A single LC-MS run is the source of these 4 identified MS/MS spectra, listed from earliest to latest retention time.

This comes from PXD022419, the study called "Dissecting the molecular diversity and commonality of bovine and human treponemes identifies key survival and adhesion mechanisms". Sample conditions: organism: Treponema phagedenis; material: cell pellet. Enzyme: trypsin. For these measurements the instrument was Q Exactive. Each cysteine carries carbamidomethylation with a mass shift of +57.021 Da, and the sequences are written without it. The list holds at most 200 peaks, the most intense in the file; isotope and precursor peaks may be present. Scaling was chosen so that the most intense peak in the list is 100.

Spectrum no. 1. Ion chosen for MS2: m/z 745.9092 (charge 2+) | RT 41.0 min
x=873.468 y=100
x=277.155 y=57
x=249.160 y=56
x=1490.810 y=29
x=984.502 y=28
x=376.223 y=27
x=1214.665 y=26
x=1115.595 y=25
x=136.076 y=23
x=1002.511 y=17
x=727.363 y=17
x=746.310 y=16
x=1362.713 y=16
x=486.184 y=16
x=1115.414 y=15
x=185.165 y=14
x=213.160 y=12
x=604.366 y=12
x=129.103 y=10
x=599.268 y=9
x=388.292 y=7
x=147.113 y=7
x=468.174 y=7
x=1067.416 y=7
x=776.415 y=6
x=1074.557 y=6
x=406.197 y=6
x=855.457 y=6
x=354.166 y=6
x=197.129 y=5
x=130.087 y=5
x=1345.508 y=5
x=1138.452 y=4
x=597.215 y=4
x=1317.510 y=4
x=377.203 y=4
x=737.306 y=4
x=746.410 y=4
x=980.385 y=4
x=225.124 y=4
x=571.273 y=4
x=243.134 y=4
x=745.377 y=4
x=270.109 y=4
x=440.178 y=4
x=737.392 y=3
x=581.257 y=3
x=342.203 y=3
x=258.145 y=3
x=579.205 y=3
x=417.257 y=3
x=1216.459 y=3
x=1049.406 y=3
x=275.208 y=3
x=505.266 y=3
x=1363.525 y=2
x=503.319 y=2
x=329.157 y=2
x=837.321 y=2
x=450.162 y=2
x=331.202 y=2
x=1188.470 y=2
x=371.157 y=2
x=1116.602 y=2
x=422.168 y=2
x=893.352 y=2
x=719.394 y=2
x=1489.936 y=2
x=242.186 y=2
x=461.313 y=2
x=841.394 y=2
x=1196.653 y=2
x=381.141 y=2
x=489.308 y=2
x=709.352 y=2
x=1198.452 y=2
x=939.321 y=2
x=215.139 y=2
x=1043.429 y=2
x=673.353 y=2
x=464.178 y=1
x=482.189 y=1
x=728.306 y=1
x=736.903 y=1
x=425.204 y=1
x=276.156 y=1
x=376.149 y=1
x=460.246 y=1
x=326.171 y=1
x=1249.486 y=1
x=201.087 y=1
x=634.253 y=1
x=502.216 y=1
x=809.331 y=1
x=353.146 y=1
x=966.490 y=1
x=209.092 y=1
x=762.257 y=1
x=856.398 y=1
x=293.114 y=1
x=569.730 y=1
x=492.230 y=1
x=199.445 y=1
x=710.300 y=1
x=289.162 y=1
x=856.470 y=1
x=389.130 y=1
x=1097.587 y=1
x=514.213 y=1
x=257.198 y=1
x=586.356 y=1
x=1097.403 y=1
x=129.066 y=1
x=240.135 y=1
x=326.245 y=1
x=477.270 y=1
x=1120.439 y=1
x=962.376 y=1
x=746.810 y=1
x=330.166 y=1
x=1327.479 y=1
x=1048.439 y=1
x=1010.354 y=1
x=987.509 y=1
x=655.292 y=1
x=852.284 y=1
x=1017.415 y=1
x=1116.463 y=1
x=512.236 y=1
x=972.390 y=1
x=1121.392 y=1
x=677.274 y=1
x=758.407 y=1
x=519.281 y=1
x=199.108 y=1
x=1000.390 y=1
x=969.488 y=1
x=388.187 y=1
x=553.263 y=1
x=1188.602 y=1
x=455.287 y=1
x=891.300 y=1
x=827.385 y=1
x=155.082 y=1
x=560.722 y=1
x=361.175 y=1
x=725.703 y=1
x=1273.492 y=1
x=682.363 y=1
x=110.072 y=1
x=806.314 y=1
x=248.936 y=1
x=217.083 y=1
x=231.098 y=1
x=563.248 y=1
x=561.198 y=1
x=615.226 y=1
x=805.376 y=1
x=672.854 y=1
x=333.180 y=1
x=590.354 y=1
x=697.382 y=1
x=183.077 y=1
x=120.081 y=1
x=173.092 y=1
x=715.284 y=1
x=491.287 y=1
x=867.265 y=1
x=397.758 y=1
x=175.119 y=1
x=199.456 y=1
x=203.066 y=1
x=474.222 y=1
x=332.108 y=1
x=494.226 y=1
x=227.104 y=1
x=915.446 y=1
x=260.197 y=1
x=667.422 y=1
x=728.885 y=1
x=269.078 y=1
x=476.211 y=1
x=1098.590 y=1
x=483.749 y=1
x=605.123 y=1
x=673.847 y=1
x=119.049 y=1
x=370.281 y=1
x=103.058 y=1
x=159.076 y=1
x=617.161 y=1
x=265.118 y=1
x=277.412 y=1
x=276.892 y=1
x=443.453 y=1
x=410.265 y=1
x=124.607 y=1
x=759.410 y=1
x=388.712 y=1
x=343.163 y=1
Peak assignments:
y1-H2O	129.103
y1-NH3	130.087
Imm-Y	136.076
y1	147.113
internal-PG	155.082
internal-IV-CO	185.165
internal-EP-CO	199.108
internal-EP-H2O	209.092
internal-IV	213.160
internal-IE-CO	215.139
internal-DT	217.083
internal-IE-H2O	225.124
internal-EP	227.104
internal-LK	242.186
internal-IE	243.134
a2	249.160
y2-H2O	257.198
internal-PGD	270.109
y2	275.208
b2	277.155
internal-IVI	326.245
internal-TDL	330.166
internal-DTD	332.108
internal-VIE	342.203
y3-H2O	370.281
internal-PGDT	371.157
b3	376.223
y3	388.292
y7 2+	388.712
internal-GDTD	389.130
internal-IVIE	455.287
a4	461.313
internal-PGDTD	486.184
b4	489.308
y4	503.319
y5-H2O	586.356
internal-PGDTDL	599.268
y5	604.366
b12 2+	672.854
y6	719.394
precursor-H2O 2+	736.903
precursor-NH3 2+	737.392
y7-H2O	758.407
y7-H2O iso1	759.410
y7	776.415
y8-H2O	855.457
y8	873.468
y9-H2O	984.502
y9	1002.511
y10-H2O	1097.587
y10-H2O iso1	1098.590
y10	1115.595
y10 iso1	1116.602
y11-H2O	1196.653
y11	1214.665
precursor	1490.810
Leading candidate: YIVIEPGDTDLKK
How sure: confident, 99%
Mods: none
Explained intensity: 67%
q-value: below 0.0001
Residues the ladder does not order: Y1-I2

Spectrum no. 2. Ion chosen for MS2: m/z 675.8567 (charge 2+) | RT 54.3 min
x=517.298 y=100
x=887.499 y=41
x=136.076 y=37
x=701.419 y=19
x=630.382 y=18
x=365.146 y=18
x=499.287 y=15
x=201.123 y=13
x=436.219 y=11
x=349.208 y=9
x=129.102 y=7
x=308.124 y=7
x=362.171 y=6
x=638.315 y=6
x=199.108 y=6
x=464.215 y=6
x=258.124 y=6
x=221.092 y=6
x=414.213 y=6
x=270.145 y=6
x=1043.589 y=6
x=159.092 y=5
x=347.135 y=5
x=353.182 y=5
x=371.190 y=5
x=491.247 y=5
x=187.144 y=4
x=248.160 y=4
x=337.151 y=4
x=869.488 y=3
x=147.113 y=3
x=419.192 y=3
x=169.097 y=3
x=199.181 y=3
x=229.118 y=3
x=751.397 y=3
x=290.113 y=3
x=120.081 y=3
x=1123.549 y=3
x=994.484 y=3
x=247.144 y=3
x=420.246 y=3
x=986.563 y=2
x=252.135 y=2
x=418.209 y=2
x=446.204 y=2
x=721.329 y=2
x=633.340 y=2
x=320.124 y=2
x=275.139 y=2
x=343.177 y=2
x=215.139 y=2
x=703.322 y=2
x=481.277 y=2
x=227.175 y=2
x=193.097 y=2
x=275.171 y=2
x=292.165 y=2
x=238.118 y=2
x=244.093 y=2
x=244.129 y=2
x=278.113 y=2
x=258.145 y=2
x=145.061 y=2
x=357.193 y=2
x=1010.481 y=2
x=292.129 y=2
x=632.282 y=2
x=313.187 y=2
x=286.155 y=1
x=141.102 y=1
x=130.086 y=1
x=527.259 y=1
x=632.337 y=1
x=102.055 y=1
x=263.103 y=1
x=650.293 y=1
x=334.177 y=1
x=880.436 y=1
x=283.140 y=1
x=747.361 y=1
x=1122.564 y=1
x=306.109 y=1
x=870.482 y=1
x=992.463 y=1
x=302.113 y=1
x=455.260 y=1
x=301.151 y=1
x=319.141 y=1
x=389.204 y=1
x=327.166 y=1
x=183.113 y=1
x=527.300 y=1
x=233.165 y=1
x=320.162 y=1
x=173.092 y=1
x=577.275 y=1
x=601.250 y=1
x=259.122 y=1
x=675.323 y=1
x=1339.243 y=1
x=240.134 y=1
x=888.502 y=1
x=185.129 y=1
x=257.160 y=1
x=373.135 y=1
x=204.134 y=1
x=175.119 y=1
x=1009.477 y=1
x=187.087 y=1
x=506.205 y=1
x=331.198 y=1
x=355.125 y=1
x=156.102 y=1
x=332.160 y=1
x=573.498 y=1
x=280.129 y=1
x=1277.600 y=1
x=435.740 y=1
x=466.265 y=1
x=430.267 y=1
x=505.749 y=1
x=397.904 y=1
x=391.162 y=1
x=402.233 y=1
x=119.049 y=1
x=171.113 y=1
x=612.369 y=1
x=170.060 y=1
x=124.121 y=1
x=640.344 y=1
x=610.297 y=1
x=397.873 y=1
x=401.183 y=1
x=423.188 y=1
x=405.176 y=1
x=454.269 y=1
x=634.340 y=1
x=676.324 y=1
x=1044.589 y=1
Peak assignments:
y1-H2O	129.102
y1-NH3	130.086
Imm-Y	136.076
internal-PA-CO	141.102
b2	145.061
y1	147.113
Imm-W	159.092
internal-PA	169.097
internal-AT	173.092
internal-AI	185.129
internal-GY-CO	193.097
internal-GY	221.092
y2	248.160
internal-PAT-H2O	252.135
internal-WA	258.124
internal-PAT	270.145
internal-GYG	278.113
a3	280.129
internal-VW	286.155
b3-H2O	290.113
b3	308.124
internal-YGV	320.162
y3-H2O	331.198
a4	337.151
internal-GVW	343.177
b4-H2O	347.135
y3	349.208
internal-VWA	357.193
b4	365.146
internal-PATT	371.190
y4-H2O	402.233
internal-GVWA	414.213
y4	420.246
y8-NH3 2+	435.740
a5	436.219
b5-H2O	446.204
b5	464.215
y5-H2O	499.287
y5	517.298
y6-H2O	612.369
y6	630.382
b6-H2O	632.282
y12 2+	632.337
b6	650.293
y7	701.419
b7-H2O	703.322
b7	721.329
y8-H2O	869.488
y8	887.499
y8 iso1	888.502
y9	986.563
y10	1043.589
y10 iso1	1044.589
Leading candidate: SGYGVWAIPATTK
How sure: confident, 99%
Mods: none
Explained intensity: 73%
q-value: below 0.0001
Residues the ladder does not order: none
Likely co-fragmented peptide: DIENEIFSEQK [z=2] - b2 229.118, y2 275.171, y4 491.247, b5 601.250, y5 638.315, y6 751.397, y7 880.436, y8 994.484

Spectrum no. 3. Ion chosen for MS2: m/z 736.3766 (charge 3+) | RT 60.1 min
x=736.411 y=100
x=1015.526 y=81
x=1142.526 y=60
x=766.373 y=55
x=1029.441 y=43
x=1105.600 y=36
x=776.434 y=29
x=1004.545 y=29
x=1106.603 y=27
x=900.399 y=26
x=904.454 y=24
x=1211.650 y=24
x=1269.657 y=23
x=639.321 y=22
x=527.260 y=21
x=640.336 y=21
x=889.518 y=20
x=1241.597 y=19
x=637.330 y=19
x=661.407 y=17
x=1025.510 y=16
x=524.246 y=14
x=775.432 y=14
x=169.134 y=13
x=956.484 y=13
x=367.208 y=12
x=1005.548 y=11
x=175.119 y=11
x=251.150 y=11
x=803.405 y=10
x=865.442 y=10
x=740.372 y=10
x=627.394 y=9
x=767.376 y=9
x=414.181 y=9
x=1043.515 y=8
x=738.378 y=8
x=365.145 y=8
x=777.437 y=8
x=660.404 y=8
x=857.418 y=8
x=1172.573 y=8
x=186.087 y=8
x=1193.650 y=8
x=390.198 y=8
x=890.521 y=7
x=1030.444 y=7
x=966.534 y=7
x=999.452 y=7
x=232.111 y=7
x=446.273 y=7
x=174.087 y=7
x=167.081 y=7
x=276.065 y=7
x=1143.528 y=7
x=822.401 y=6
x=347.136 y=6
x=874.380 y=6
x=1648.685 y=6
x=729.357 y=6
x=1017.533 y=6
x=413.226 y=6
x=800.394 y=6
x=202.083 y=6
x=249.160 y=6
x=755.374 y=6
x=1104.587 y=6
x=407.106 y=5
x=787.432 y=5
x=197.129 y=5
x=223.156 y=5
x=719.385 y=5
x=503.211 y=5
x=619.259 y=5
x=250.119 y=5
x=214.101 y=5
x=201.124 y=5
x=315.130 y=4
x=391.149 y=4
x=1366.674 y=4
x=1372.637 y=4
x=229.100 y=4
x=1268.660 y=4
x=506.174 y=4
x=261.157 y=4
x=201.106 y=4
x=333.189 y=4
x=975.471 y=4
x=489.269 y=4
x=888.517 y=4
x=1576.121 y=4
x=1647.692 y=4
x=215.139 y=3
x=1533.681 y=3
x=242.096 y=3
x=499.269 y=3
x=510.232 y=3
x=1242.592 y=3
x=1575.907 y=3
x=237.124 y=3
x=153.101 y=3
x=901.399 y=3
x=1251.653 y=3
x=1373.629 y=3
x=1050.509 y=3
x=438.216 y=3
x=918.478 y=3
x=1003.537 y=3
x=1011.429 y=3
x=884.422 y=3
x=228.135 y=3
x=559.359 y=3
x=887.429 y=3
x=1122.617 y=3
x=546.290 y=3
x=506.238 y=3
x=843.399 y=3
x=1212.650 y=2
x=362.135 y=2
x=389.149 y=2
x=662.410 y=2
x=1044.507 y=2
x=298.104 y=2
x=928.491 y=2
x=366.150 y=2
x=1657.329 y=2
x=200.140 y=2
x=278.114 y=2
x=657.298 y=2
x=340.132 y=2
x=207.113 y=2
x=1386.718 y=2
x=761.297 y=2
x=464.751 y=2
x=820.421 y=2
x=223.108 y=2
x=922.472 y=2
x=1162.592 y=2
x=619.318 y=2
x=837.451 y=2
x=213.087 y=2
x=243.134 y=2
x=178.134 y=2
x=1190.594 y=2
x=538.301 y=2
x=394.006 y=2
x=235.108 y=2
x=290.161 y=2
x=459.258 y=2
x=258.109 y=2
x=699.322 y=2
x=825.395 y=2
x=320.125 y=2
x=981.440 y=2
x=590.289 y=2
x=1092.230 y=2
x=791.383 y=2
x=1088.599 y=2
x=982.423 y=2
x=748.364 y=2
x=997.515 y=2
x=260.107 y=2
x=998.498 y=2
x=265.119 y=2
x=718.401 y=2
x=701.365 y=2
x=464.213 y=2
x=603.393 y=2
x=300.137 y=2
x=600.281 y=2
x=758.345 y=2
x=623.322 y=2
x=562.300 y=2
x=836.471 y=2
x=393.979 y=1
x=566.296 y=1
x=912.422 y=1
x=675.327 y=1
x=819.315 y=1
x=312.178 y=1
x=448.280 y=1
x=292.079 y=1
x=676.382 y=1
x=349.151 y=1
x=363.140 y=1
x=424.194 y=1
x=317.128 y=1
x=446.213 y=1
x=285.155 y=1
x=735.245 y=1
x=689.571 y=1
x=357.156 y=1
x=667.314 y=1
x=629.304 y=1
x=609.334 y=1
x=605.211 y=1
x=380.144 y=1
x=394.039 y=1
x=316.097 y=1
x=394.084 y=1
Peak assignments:
b2	201.124
y3	390.198
y4-NH3	510.232
y4	527.260
a5	538.301
b5	566.296
y5	640.336
a6	701.365
b6	729.357
b7	800.394
y6	803.405
b8	857.418
y7-NH3	887.429
y7	904.454
a9	928.491
b9	956.484
a10	1015.526
y8	1017.533
b10-H2O	1025.510
b10	1043.515
a11	1162.592
b11-H2O	1172.573
b11	1190.594
b13-H2O	1386.718
Leading candidate: ISIDHYAGVSFLTYLHNEK
How sure: confident, 99%
Mods: none
Explained intensity: 18%
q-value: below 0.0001
Residues the ladder does not order: I1-S2, I3-H5, N17-K19
Likely co-fragmented peptide: HLGSELEVGQEIDCMVIECTPETHR [z=4] - y1 175.119, b2 251.150, y2 312.178, y3 413.226, b5 524.246, b6 637.330, y5 639.321, y6 740.372, b7 766.373, b8 865.442, y7 900.399, y8 1029.441, y9 1142.526, y10 1241.597, y11 1372.637, y13 1647.692

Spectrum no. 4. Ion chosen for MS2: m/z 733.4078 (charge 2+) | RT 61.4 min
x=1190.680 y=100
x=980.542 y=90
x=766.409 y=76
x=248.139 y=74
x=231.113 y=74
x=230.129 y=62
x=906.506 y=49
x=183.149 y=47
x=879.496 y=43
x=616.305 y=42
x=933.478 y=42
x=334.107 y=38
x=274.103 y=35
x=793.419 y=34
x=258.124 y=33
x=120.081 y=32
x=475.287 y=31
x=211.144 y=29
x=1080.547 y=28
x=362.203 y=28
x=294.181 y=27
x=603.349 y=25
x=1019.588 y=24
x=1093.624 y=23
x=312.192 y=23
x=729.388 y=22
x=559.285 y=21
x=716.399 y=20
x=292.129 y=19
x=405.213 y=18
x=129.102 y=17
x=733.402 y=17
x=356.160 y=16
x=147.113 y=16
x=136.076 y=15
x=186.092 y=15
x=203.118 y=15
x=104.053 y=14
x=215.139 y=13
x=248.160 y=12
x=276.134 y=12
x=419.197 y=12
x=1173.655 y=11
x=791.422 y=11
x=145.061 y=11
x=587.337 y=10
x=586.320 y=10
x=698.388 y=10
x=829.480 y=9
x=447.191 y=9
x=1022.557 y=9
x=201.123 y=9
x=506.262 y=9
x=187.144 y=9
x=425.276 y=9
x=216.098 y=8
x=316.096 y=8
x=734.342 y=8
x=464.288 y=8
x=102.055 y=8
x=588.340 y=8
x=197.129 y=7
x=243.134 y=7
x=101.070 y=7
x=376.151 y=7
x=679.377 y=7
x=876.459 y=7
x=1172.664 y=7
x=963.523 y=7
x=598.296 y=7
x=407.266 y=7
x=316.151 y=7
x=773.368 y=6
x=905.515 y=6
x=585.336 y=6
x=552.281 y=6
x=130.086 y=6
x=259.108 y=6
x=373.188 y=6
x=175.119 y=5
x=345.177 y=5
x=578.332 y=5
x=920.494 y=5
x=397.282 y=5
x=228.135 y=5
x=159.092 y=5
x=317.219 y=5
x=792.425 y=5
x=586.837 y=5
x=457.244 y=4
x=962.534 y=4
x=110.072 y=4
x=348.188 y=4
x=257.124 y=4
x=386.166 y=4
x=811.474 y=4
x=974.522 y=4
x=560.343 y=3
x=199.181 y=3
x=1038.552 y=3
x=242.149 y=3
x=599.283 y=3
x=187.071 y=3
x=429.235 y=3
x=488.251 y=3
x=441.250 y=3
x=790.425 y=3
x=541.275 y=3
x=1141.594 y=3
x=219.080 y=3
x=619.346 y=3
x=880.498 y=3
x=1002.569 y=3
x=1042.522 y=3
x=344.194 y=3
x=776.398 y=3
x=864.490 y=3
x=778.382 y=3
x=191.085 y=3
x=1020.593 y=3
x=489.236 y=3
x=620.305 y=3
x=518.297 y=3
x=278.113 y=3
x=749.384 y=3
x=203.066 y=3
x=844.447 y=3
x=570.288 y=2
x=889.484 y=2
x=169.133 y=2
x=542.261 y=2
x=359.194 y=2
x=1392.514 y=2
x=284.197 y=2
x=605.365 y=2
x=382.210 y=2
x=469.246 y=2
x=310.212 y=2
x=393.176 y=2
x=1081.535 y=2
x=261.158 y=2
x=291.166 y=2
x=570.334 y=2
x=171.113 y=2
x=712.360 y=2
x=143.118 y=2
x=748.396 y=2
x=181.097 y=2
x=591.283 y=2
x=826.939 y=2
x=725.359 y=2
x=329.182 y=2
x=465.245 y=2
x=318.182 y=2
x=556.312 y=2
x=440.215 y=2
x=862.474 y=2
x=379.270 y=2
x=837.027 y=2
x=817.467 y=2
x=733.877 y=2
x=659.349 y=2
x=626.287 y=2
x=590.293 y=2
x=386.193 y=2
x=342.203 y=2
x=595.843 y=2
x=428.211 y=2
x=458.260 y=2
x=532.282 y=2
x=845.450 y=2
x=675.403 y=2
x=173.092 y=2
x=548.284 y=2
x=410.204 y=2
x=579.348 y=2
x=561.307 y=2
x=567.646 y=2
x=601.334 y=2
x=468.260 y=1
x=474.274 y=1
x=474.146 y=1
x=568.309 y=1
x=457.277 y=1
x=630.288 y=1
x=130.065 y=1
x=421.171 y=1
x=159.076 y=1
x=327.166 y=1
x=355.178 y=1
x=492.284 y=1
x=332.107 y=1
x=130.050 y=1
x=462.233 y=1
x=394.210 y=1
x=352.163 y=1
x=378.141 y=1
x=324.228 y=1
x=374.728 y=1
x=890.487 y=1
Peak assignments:
a1	101.070
Imm-F	120.081
y1-H2O	129.102
y1-NH3	130.086
Imm-Y	136.076
y1	147.113
internal-PL-CO	183.149
internal-LT-CO	187.144
internal-LT-H2O	197.129
internal-PL	211.144
internal-LT	215.139
internal-NT	216.098
internal-IN	228.135
internal-QI	242.149
a2	248.139
y2	248.160
b2-H2O	258.124
b2-NH3	259.108
b2	276.134
internal-YQ	292.129
internal-PLT-H2O	294.181
internal-PLT	312.192
internal-INT	329.182
y3-H2O	344.194
y3-NH3	345.177
b3-H2O	355.178
b3-NH3	356.160
y3	362.203
b3	373.188
internal-LYQ	405.213
internal-PLTL	425.276
internal-QINT	457.244
y4-H2O	457.277
y4-NH3	458.260
b4-H2O	468.260
b4-NH3	469.246
y4	475.287
internal-TLYQ	506.262
internal-LYQI	518.297
b5-NH3	570.288
y5-H2O	585.336
y5-NH3	586.320
y10-H2O 2+	586.837
internal-PLTLY	588.340
y10 2+	595.843
y5	603.349
internal-PLTLYQ	716.399
precursor 2+	733.402
y6-H2O	748.396
y6-NH3	749.384
y6	766.409
y7-NH3	862.474
y7	879.496
y7 iso1	880.498
y8-H2O	962.534
y8-NH3	963.523
y8	980.542
y9	1093.624
y10-H2O	1172.664
y10-NH3	1173.655
y10	1190.680
Leading candidate: QFPLTLYQINTK
How sure: confident, 99%
Mods: none
Explained intensity: 52%
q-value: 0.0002
Residues the ladder does not order: Q1-F2
Likely co-fragmented peptide: SGEIFGFLGPNGSGK [z=2] - b2 145.061, b3 274.103, y3 291.166, y4 348.188, y5 462.233, y6 559.285, y7 616.305, y8 729.388, y9 876.459, y10 933.478, y11 1080.547